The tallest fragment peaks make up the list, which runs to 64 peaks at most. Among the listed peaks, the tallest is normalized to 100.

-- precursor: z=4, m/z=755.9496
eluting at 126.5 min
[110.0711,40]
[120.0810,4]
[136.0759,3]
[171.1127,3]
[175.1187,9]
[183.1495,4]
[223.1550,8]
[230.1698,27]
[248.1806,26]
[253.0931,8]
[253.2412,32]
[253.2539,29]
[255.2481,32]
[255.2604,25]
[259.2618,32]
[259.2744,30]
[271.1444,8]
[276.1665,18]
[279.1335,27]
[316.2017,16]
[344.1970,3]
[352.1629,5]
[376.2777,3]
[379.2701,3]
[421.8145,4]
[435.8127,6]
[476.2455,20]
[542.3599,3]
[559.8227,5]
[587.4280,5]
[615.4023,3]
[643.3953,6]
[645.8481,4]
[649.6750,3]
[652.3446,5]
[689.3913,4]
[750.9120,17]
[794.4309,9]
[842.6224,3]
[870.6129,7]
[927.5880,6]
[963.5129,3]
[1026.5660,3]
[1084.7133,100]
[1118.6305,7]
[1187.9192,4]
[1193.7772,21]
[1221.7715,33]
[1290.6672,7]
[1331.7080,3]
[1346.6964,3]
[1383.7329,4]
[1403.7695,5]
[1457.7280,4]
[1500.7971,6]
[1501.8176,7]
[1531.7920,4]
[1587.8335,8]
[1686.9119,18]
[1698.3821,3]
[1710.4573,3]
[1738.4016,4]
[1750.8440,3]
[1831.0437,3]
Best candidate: (tmt)-K(tmt)IGLVDHIVSPLGDGLK(tmt)DAETR, 99%
PTMs: a TMT 6/10/11-plex tag on the N-terminus, a TMT 6/10/11-plex tag on K1 and a TMT 6/10/11-plex tag on K17; Elemental formula: C126[13C]12H233N32[15N]3O39; Monoisotopic mass: 3019.7639 Da; Share of listed intensity explained: 50%; Cleavages seen: 14 of 21; Taxon: Mytilus galloprovincialis; Neutral mass: 3019.769 Da; Residues whose order the peaks leave open: I2-G3, V5-D6, G13-D14, G15-D18, A19-E20
Identified fragments:
1084.71	b6
110.07	imm(H)
1221.77	b7
230.17	whole tag
1193.78	a7
476.25	y4
1686.91	y14
276.17	y2
750.91	y12(2+)
794.43	y13(2+)
175.12	y1
253.09	DH internal
870.61	b4
1118.63	y8
435.81	b4(2+)
643.40	DGLK(tmt) internal
559.82	y8(2+)
1403.77	y11
587.43	b1
352.16	VDH internal
645.85	y10(2+)
379.27	b3(2+)
171.11	IG internal
842.62	a4

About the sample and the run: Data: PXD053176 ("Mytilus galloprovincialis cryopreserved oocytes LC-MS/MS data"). Sample source (organism): Mytilus galloprovincialis. Enzyme used for proteolysis: trypsin. The spectra were recorded on LTQ Orbitrap Elite.